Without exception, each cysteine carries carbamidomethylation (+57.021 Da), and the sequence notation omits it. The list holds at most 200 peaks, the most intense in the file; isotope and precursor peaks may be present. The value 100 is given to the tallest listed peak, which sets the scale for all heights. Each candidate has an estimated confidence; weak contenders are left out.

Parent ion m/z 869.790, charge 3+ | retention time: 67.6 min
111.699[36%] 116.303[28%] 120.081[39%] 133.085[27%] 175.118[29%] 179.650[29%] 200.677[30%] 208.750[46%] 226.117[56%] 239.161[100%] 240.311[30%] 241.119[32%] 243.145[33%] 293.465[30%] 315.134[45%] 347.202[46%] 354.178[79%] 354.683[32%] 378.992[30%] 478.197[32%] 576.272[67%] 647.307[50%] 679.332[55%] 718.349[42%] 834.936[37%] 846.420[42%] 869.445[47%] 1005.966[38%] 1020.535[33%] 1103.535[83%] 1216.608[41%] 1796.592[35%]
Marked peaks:
175.118  y1
347.202  y3
576.272  y6
647.307  y7
718.349  y8
846.420  y9
1103.535  y12
1216.608  y13
834.936  y19++
679.332  b6
1020.535  y22-NH3++
226.117  internal-PQ
354.178  internal-PQQ
120.081  imm F
Likeliest peptide: [-17.0265]-QLTPQQLFPGAAGVLSGLQAAGGDTAR, 90%
Modified residues: cyclisation to pyroglutamate on the N-terminus | Explained intensity: 51% | Bond coverage: 10 of 26

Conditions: The peptides result from digestion with trypsin. Mass spectrometer Q Exactive, fragmentation HCD.